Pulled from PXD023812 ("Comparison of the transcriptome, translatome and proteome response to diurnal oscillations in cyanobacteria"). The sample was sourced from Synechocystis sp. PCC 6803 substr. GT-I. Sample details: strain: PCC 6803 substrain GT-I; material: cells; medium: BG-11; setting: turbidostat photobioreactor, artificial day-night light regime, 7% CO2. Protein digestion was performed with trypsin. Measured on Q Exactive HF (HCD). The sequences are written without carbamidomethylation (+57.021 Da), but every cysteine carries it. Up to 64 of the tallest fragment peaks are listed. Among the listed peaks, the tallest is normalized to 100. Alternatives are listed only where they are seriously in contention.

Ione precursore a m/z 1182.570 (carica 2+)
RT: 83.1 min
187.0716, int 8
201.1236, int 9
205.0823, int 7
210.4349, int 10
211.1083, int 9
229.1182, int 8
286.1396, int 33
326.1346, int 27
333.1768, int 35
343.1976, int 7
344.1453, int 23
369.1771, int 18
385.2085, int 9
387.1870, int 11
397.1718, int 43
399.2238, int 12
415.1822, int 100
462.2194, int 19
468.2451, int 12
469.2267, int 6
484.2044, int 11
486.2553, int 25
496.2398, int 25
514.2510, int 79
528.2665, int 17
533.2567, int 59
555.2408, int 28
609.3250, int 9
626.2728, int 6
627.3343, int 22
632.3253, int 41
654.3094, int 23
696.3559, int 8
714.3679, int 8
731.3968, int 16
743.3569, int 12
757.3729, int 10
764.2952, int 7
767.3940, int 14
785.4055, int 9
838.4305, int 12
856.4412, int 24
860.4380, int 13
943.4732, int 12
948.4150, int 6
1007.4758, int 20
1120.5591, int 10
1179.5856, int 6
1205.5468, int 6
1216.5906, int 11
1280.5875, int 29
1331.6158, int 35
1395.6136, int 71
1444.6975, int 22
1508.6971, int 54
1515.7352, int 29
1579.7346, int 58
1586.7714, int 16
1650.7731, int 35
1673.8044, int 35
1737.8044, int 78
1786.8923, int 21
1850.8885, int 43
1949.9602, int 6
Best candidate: EVDAVISAAIDCIM(ox)EVVAEGEK
Probability: 99%
Mods: oxidation on M14; Monoisotopic mass: 2363.1236 Da; Matched intensity: 88%; Precursor neutral mass: 2363.125 Da
Fragment annotation: 187.0716 (int(DA)), 201.1236 (a2), 211.1083 (b2-H2O), 229.1182 (b2), 286.1396 (int(VDA)), 326.1346 (b3-H2O), 333.1768 (y3), 343.1976 (int(ISAA)), 344.1453 (b3), 385.2085 (int(VDAV)), 387.1870 (a4), 397.1718 (b4-H2O), 399.2238 (int(DAVI)), 415.1822 (b4), 462.2194 (y4), 486.2553 (a5), 496.2398 (b5-H2O), 514.2510 (b5), 533.2567 (y5), 609.3250 (b6-H2O), 627.3343 (b6), 632.3253 (y6), 696.3559 (b7-H2O), 714.3679 (b7), 731.3968 (y7), 767.3940 (b8-H2O), 785.4055 (b8), 838.4305 (b9-H2O), 856.4412 (b9), 860.4380 (y8), 943.4732 (y9-CH4SO), 1007.4758 (y9), 1120.5591 (y10), 1216.5906 (y11-CH4SO), 1280.5875 (y11), 1331.6158 (y12-CH4SO), 1395.6136 (y12), 1444.6975 (y13-CH4SO), 1508.6971 (y13), 1515.7352 (y14-CH4SO), 1579.7346 (y14), 1586.7714 (y15-CH4SO), 1650.7731 (y15), 1673.8044 (y16-CH4SO), 1737.8044 (y16), 1786.8923 (y17-CH4SO), 1850.8885 (y17), 1949.9602 (y18)